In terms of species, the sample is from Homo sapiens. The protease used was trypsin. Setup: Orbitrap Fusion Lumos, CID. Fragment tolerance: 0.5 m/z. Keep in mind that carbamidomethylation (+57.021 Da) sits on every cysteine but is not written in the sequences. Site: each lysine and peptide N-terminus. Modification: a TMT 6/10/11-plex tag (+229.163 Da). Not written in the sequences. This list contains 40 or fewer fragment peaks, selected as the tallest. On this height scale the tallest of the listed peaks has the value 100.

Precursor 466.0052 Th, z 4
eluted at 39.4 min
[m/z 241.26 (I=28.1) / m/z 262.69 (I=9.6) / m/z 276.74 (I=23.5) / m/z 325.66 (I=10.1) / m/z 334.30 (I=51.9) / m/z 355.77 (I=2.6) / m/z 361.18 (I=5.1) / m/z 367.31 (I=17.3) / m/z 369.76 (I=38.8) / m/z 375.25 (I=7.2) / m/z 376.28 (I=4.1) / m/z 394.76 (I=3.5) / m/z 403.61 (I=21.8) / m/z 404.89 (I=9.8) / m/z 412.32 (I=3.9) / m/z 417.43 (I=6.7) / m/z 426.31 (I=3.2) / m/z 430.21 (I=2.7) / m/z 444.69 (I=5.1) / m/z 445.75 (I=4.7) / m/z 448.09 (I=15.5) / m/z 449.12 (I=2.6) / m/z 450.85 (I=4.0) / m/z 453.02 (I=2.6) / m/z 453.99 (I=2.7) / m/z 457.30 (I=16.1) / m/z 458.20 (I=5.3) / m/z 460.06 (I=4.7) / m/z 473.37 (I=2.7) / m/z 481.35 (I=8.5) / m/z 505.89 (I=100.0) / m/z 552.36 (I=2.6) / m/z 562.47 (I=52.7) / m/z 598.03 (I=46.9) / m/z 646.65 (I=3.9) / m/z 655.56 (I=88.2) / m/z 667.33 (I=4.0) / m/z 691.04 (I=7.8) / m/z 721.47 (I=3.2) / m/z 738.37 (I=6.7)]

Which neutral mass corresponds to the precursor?
First m/z − 1.00728, then × 4: 1859.992 Da.

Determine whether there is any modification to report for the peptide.
No, none to report.

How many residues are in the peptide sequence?
Its length is 12 residues.

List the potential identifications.
HNADALSDRFEK (prob. 99%)

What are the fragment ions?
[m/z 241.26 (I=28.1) b2^2 / m/z 262.69 (I=9.6) n/a / m/z 276.74 (I=23.5) b3^2 / m/z 325.66 (I=10.1) n/a / m/z 334.30 (I=51.9) b4^2 / m/z 355.77 (I=2.6) n/a / m/z 361.18 (I=5.1) n/a / m/z 367.31 (I=17.3) b1 / m/z 369.76 (I=38.8) b5^2 / m/z 375.25 (I=7.2) n/a / m/z 376.28 (I=4.1) n/a / m/z 394.76 (I=3.5) n/a / m/z 403.61 (I=21.8) n/a / m/z 404.89 (I=9.8) y4^2 / m/z 412.32 (I=3.9) n/a / m/z 417.43 (I=6.7) n/a / m/z 426.31 (I=3.2) b6^2 / m/z 430.21 (I=2.7) n/a / m/z 444.69 (I=5.1) n/a / m/z 445.75 (I=4.7) n/a / m/z 448.09 (I=15.5) n/a / m/z 449.12 (I=2.6) n/a / m/z 450.85 (I=4.0) n/a / m/z 453.02 (I=2.6) n/a / m/z 453.99 (I=2.7) n/a / m/z 457.30 (I=16.1) n/a / m/z 458.20 (I=5.3) n/a / m/z 460.06 (I=4.7) n/a / m/z 473.37 (I=2.7) n/a / m/z 481.35 (I=8.5) b2 / m/z 505.89 (I=100.0) y6^2 / m/z 552.36 (I=2.6) b3 / m/z 562.47 (I=52.7) y7^2 / m/z 598.03 (I=46.9) y8^2 / m/z 646.65 (I=3.9) n/a / m/z 655.56 (I=88.2) y9^2 / m/z 667.33 (I=4.0) b4 / m/z 691.04 (I=7.8) y10^2 / m/z 721.47 (I=3.2) b5-NH3 / m/z 738.37 (I=6.7) b5]

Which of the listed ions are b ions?
b1, b2, b3, b4, b5 and b6.